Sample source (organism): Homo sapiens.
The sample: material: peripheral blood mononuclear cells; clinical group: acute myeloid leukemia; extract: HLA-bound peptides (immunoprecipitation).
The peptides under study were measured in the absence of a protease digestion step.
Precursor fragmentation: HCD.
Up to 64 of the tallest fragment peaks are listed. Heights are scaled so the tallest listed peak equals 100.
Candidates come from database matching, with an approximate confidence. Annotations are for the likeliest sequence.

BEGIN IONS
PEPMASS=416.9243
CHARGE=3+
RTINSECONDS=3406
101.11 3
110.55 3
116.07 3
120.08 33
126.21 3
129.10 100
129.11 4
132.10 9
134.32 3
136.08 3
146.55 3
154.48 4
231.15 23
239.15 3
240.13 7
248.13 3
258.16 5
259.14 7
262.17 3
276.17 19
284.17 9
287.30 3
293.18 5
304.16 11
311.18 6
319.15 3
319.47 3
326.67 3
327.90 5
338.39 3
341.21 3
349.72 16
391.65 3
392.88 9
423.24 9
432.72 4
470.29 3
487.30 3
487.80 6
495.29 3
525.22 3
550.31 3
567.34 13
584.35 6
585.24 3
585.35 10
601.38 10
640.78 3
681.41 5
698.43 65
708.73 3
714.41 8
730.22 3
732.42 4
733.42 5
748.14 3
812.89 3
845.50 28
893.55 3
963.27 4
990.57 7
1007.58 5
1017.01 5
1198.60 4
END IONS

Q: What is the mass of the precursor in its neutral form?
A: By the relation M = (m/z − 1.00728) × 3, M is 1247.751 Da.

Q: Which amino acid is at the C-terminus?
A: Leucine or isoleucine (L/I).

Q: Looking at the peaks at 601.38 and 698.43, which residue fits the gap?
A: Delta = 97.05; match: proline (P) (residue mass 97.05).

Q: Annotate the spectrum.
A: [(132.10, "y1 +I"), (601.38, "y5"), (698.43, "y6 +P"), (349.72, "y6++"), (845.50, "y7 +F"), (487.30, "y8++ +K"), (276.17, "b2 +KF"), (495.29, "b8++"), (584.35, "y5-NH3"), (681.41, "y6-NH3"), (341.21, "y6-NH3++"), (258.16, "b2-H2O"), (259.14, "b2-NH3"), (101.11, "a1"), (311.18, "int PGR"), (423.24, "int FKF"), (120.08, "imm(F)")]

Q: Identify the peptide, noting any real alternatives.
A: KFKFPGRQKI
Confidence in the match: 99%
Also possible: none

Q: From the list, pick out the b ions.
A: b2 and b8.

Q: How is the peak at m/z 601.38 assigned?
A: m/z 601.38 is labelled y5, which refers to the last 5 residues (GRQKI), charge 1+.

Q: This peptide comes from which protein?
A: Ribosomal protein uL16-like (RPL10L, Q96L21), residues 156 to 165; it is shared, with other genes numbering 1.

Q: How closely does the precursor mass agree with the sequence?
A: Using the theoretical m/z of 416.9240, one obtains an error of +0.6 ppm.